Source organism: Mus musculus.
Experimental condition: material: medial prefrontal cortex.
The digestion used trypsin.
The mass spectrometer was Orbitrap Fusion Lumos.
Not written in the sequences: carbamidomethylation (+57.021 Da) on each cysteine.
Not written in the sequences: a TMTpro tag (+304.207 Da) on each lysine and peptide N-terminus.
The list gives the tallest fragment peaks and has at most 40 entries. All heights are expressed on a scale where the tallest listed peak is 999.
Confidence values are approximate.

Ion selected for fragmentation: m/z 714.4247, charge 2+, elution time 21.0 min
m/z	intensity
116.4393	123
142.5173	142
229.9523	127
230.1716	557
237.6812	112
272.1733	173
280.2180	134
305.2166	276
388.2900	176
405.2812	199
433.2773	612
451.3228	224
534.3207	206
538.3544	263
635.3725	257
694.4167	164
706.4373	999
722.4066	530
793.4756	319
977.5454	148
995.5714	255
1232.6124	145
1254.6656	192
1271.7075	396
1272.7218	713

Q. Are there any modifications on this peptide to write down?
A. No, none.

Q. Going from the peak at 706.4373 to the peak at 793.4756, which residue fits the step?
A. Peak-to-peak difference 87.0383; matches serine (S), residue mass 87.0320.

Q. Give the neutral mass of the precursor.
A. Taking the proton mass 1.00728 off the m/z and then multiplying by 2 gives 1426.835 Da.

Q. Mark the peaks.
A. 451.3228 [y1], 538.3544 [y2], 706.4373 [y4], 793.4756 [y5], 995.5714 [y7], 433.2773 [b1], 534.3207 [b2], 635.3725 [b3], 722.4066 [b4], 405.2812 [a1], 305.2166 [tag ion]

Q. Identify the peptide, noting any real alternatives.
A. QTTSPASK - 99%

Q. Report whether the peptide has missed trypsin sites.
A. No missed cleavages.